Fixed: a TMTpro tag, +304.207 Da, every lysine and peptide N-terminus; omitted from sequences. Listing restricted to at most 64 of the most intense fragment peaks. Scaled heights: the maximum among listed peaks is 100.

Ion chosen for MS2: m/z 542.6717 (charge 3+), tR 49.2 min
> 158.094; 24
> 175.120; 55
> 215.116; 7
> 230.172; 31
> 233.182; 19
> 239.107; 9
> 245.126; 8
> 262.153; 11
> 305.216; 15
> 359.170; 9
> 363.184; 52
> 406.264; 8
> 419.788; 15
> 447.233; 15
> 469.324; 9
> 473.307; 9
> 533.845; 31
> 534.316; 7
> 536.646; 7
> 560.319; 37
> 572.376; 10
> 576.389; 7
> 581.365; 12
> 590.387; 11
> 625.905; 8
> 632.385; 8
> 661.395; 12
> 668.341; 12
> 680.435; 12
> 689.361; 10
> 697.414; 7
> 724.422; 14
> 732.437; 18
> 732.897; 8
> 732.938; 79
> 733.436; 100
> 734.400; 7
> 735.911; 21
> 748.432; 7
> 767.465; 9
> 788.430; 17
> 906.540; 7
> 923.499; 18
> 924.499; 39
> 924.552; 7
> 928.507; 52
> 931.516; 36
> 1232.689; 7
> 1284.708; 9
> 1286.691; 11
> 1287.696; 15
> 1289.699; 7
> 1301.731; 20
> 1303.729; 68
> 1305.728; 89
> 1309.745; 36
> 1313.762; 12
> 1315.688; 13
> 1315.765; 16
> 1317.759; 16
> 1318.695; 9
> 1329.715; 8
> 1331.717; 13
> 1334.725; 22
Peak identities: 175.120 is y1 +R; 262.153 is y2 +S; 447.233 is y4 +AN; 560.319 is y5 +I; 689.361 is y6 +E; 788.430 is y7 +V; 406.264 is b1 +T; 419.788 is b2^2 +K; 469.324 is b3^2 +V; 533.845 is b4^2 +E; 590.387 is b5^2 +I; 625.905 is b6^2 +A; 158.094 is y1-17; 245.126 is y2-17; 359.170 is y3-17; 215.116 is y4-18^2; 305.216 is cleaved tag
Sequence: TKVEIANSR (confidence 99%)
Mods: only the fixed ones
Formula: C58[13C]14H126N16[15N]4O21
Calculated monoisotopic mass: 1624.9757 Da
Precursor mass error: +10.8 ppm
Explained intensity: 22%
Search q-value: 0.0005
Source protein: Junctophilin-1 (Jph1, Q9ET80)
Location: 372-380
Taxon: Mus musculus
Neutral mass: 1624.993 Da
Order taken from the database: none

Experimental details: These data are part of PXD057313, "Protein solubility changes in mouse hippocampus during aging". The sample was prepared from Mus musculus. Enzyme used for proteolysis: trypsin. Spectra from Orbitrap Exploris 480, fragmentation method HCD.